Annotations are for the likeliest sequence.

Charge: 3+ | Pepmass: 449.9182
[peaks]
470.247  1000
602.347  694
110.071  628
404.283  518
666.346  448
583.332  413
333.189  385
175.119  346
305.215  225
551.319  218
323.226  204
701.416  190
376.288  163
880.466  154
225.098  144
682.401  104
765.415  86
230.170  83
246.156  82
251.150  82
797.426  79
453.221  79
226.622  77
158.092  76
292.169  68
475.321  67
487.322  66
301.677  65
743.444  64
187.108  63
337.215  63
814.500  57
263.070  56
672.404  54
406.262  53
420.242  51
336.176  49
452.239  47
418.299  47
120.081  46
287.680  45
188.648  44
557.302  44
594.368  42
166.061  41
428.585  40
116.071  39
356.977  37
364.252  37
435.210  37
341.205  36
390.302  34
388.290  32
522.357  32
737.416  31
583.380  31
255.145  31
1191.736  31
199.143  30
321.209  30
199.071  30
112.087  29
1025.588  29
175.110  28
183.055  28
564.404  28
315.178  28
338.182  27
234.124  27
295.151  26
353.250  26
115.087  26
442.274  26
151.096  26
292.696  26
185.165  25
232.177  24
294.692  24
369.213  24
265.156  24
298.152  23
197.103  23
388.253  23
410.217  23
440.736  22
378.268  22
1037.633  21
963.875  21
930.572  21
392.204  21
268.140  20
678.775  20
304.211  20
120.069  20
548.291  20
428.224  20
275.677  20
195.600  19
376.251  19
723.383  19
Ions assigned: 110.071 = immonium H, 112.087 = immonium R-NH3, 158.092 = y1-NH3, 175.119 = y1, 197.103 = int. HS-CO, 225.098 = int. HS, 226.622 = y4-H2O++, 246.156 = y2, 251.150 = int. IH, 263.070 = int. M(ox)D, 292.169 = y5++, 305.215 = tag ion, 315.178 = y3-H2O, 333.189 = y3, 338.182 = int. IHS, 376.288 = a1, 404.283 = b1, 428.585 = p-CH4SO+++, 452.239 = y4-H2O, 453.221 = y4-NH3, 470.247 = y4, 487.322 = b2-CH4SO, 551.319 = b2, 583.332 = y5, 602.347 = b3-CH4SO, 666.346 = b3, 682.401 = y6, 701.416 = b4-CH4SO, 737.416 = a4, 765.415 = b4, 797.426 = y7, 814.500 = b5-CH4SO, 880.466 = y8-CH4SO
Proposed peptides:
* (tmtpro)-VM(ox)DVIHSAR - 99%
Modifications: a TMTpro tag on the N-terminus and oxidation on M2
Calculated monoisotopic mass: 1346.7301 Da
Precursor mass error: +2.0 ppm
Matched intensity: 74%
Protein: CDP-diacylglycerol--glycerol-3-phosphate 3-phosphatidyltransferase, mitochondrial (Pgs1, Q8BHF7)
Location: 304-312
Order not shown by the fragments: none

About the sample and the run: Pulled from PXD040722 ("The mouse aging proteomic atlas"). Sample: Mus musculus. Recorded for this sample: strain: C57BL/6J; genotype: wild type; mixed in run: ages 6, 15, 24 and 30 months. Cleavage enzyme: trypsin. These spectra were measured on Orbitrap Fusion Lumos.